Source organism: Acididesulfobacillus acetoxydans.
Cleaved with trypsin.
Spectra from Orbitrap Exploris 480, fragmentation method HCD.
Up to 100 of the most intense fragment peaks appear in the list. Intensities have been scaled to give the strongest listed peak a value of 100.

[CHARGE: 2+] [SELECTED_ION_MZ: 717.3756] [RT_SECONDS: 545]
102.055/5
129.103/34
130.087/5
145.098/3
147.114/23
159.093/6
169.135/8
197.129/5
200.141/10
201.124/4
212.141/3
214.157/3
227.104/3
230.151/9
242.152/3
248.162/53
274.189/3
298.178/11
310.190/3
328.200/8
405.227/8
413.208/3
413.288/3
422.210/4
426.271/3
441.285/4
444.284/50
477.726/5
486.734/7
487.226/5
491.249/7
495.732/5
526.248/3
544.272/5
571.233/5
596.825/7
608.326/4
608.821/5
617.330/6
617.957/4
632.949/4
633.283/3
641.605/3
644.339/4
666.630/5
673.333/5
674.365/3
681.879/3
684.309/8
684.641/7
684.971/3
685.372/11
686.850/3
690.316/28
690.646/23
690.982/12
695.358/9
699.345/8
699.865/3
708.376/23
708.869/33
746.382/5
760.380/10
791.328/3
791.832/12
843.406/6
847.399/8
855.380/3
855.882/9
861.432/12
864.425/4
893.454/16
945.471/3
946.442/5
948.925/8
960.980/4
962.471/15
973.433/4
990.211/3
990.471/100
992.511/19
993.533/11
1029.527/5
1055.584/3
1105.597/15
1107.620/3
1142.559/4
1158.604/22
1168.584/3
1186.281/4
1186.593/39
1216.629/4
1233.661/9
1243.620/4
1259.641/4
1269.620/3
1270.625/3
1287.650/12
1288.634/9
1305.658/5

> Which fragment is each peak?
| m/z | ion |
|---|---|
| 102.055 | E immonium |
| 129.103 | y1-H2O |
| 130.087 | y1-NH3 |
| 147.114 | y1 |
| 169.135 | internal PV-CO |
| 197.129 | internal PV |
| 201.124 | internal VT |
| 227.104 | internal EP |
| 230.151 | y2-H2O |
| 248.162 | y2 |
| 298.178 | internal PVT |
| 405.227 | b3 |
| 422.210 | b8-H2O++ |
| 426.271 | y4-H2O |
| 444.284 | y4 |
| 486.734 | b9-H2O++ |
| 487.226 | b9-NH3++ |
| 495.732 | b9++ |
| 544.272 | b10++ |
| 708.376 | p-H2O++ |
| 708.869 | p-NH3++ |
| 760.380 | b7 |
| 843.406 | b8-H2O |
| 861.432 | b8 |
| 962.471 | a9 |
| 973.433 | b9-NH3 |
| 990.471 | b9 |
| 1029.527 | y10 |
| 1158.604 | a11 |
| 1168.584 | b11-H2O |
| 1186.593 | b11 |
| 1259.641 | y12-H2O |
| 1269.620 | b12-H2O |
| 1270.625 | b12-NH3 |
| 1287.650 | b12 |

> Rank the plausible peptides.
RFTPNGSTEPVTK (firm)

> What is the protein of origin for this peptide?
Large ribosomal subunit protein uL22 (rplV, A0A8S0XAN2), residues 37 to 49.

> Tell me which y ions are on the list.
y1, y2, y4 and y10.

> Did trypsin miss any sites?
1, namely after R1.